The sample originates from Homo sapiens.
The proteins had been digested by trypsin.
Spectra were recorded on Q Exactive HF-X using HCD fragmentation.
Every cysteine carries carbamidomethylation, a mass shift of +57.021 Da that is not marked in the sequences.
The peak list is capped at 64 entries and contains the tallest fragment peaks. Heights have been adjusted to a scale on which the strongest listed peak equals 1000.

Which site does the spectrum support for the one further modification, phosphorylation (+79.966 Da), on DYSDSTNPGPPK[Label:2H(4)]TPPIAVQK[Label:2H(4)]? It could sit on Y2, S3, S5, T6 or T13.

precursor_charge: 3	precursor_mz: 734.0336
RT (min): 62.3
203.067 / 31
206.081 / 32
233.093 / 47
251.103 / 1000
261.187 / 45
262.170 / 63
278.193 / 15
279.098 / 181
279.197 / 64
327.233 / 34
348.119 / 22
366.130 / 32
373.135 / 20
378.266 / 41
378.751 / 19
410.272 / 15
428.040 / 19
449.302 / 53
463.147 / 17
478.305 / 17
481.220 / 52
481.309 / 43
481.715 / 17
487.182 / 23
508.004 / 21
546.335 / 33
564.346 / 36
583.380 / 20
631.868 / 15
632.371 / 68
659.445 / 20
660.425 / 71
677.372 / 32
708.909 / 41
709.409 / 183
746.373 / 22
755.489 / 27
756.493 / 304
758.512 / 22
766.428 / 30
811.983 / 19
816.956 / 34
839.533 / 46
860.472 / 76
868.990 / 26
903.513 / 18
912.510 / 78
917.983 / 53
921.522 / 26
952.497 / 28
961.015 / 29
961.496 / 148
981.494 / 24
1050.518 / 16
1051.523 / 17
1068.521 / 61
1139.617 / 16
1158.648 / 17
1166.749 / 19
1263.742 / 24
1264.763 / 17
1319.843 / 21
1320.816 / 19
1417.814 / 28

The fragment evidence, y11++ at 632.371, y13++ at 709.409 and y14++ at 766.428, agrees with T13 but not with T6. Evidence: y11++ at 632.371, y13++ at 709.409 and y15++ at 816.956. Fits T13. Does not fit S5. T13 fits y11++ at 632.371, y13++ at 709.409 and y16++ at 860.472; the alternative, S3, fails to. Modified at T13: DYSDSTNPGPPK[Label:2H(4)]T[Phospho]PPIAVQK[Label:2H(4)].

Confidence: 99%
Fragment matches:
ion	m/z
y2	279.197
y3	378.266
y4	449.302
y6	659.445
y7	756.493
y7++	378.751
y11	1263.742
y11++	632.371
y13	1417.814
y13++	709.409
y14++	766.428
y15++	816.956
y16++	860.472
y17++	917.983
y18++	961.496
b2	279.098
b3	366.130
y2-H2O	261.187
y2-NH3	262.170
y8-H3PO4	839.533
y11-H3PO4++	583.380
y13-H3PO4	1319.843
y13-H3PO4++	660.425
y17-H3PO4++	868.990
y18-H3PO4++	912.510
y18-H2O++	952.497
b3-H2O	348.119
b4-H2O	463.147
a2	251.103
SD internal	203.067
PPK[Label:2H(4)] internal	327.233
PPIAV internal	478.305
PGPPK[Label:2H(4)] internal	481.309